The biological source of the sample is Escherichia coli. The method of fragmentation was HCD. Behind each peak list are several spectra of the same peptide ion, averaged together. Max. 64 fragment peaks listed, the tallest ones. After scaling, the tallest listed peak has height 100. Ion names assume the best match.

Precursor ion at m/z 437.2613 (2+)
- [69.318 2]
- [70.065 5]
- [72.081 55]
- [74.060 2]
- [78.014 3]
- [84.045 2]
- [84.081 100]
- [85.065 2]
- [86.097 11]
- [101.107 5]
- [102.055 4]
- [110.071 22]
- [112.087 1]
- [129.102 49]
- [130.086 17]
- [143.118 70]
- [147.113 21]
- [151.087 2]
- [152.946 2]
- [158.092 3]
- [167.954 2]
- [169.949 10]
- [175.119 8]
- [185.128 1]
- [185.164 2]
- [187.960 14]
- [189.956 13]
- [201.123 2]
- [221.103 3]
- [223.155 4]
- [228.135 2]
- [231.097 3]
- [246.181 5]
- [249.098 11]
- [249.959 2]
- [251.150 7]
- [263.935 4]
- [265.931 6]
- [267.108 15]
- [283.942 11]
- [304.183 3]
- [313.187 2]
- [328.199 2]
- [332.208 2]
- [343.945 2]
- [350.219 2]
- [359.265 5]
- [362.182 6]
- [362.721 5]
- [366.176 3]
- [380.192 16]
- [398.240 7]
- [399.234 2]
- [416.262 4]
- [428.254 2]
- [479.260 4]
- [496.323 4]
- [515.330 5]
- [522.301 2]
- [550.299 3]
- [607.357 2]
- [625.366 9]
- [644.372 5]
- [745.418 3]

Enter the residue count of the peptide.
Residues: 8.

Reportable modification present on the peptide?
No, nothing to report.

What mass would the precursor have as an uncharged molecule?
First m/z − 1.00728, then × 2: 872.508 Da.

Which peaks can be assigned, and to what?
- y1 +R, 175.119
- y4 +AGL, 416.262
- y5 +V, 515.330
- y6 +E, 644.372
- y7 +T, 745.418
- y1-NH3, 158.092
- y3-NH3, 328.199
- y4-NH3, 399.234
- a1, 101.107
- prec-H2O(2+), 428.254
- Imm-V, 72.081
- Imm-T, 74.060
- Imm-E-H2O, 84.045
- Imm-K-NH3, 84.081
- Imm-L/I, 86.097
- Imm-E, 102.055
- Imm-R-NH3, 112.087

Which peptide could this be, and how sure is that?
- KTEVAGLR [99%]

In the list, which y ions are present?
y1, y4, y5, y6 and y7.